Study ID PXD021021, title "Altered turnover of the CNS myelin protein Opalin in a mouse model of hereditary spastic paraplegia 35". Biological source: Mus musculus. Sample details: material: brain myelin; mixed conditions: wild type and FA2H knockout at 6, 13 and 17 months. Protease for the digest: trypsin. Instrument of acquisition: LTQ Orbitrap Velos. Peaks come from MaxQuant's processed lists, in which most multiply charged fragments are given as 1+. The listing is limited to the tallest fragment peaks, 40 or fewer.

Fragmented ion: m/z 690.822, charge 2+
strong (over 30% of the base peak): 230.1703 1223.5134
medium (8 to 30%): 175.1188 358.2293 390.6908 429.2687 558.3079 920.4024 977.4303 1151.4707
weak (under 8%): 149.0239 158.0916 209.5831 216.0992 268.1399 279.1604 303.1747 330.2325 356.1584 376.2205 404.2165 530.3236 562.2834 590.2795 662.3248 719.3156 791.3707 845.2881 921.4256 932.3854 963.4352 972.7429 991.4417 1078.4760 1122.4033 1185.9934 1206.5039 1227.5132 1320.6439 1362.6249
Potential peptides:
1. [+229.1629]-C[+71.0371]GEESGGASQR: 0.99
Modified residues: a TMT 6/10/11-plex tag on the N-terminus and propionamide on C1; Theoretical neutral mass: 1379.6302 Da; Explained intensity: 41%; Bond coverage: 7 of 10; Protein match: Pleckstrin homology-like domain family B member 1 (Phldb1, Q6PDH0); Position in protein: 669-679; Observed mass: 1379.629 Da; Residues the ladder does not order: G2-E3, S5-G7
Explained peaks:
y1-17: 158.09
y1: 175.12
GAS internal: 216.10
whole tag: 230.17
y2: 303.17
a1: 376.22
b1: 404.22
a3: 562.28
b3: 590.28
y7: 662.32
b4: 719.32
y8: 791.37
b7: 920.40
a8: 963.44
y10: 977.43
b8: 991.44
b9: 1078.48
b10: 1206.50